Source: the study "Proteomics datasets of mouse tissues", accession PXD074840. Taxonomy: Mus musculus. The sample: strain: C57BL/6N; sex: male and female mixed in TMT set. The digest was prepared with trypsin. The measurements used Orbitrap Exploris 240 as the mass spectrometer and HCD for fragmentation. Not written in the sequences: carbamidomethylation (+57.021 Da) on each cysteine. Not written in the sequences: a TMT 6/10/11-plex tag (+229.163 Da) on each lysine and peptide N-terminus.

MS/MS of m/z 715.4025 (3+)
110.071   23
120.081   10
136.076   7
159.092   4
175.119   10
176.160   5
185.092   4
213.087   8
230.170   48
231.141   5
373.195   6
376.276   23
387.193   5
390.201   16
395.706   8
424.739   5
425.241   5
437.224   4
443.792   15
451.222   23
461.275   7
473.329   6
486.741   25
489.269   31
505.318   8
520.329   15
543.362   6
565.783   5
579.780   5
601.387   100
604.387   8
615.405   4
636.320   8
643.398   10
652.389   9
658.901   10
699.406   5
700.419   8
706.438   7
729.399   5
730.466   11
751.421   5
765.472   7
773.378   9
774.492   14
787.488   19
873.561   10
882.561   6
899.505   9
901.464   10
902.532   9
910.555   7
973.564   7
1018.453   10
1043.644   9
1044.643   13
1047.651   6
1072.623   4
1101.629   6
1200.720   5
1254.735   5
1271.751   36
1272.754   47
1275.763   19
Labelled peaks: 110.071 = Imm-H, 136.076 = Imm-Y, 159.092 = Imm-W, 230.170 = cleaved tag, 376.276 = y1, 387.193 = b5²⁺, 451.222 = b6²⁺, 486.741 = b7²⁺, 505.318 = y2, 579.780 = b8²⁺, 604.387 = y3, 636.320 = b4, 773.378 = b5, 774.492 = y5, 873.561 = y6
Match: YGEGHQAWIVGIVEK
Reliability: 99%
Alternatives: none found
Modifications: only the fixed ones
Molecular formula: C94[13C]8H156N22[15N]2O26
Theoretical neutral mass: 2143.1832 Da
Share of listed intensity explained: 28%
Bond coverage: 10 of 14
Source protein: Selenide, water dikinase 2 (Sephs2, P97364)
Location: 398-412
Observed mass: 2143.186 Da